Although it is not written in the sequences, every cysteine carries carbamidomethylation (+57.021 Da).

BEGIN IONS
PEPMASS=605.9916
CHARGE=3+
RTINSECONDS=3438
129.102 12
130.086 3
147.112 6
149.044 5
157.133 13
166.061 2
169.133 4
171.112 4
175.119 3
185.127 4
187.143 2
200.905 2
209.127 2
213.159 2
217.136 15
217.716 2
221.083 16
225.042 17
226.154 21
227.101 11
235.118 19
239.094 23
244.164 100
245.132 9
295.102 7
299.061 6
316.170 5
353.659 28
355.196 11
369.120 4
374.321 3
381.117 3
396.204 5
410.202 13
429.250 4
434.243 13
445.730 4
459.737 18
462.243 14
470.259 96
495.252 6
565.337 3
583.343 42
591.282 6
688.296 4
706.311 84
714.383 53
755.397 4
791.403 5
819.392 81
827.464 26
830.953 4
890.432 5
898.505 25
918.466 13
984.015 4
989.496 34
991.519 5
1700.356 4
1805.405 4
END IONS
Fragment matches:
y1: 147.112
y2: 244.164
y4: 470.259
y5: 583.343
y6: 714.383
y7: 827.464
y8: 898.505
b2: 235.118
b5: 462.243
b6: 591.282
b7: 706.311
b7(2+): 353.659
b8: 819.392
b8(2+): 410.202
b9: 918.466
b9(2+): 459.737
b10: 989.496
b10(2+): 495.252
y1-18: 129.102
y1-17: 130.086
y2-18: 226.154
y3-18: 355.196
y5-18: 565.337
b7-18: 688.296
a8: 791.403
internal-AI-28: 157.133
internal-VA: 171.112
internal-AI: 185.127
internal-IV: 213.159
internal-IM-28: 217.136
internal-PE: 227.101
internal-IM: 245.132
internal-AIM: 316.170
internal-AIMI: 429.250
Matches:
  PHAGVEDIVAIMIPEPK, probability 99%
Precursor mass error: -3.9 ppm | Bond coverage: 12 of 16 | Protein match: RING finger protein 150 (RNF150, Q9ULK6)

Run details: The analysed material came from Homo sapiens. The spectra were recorded with HCD fragmentation.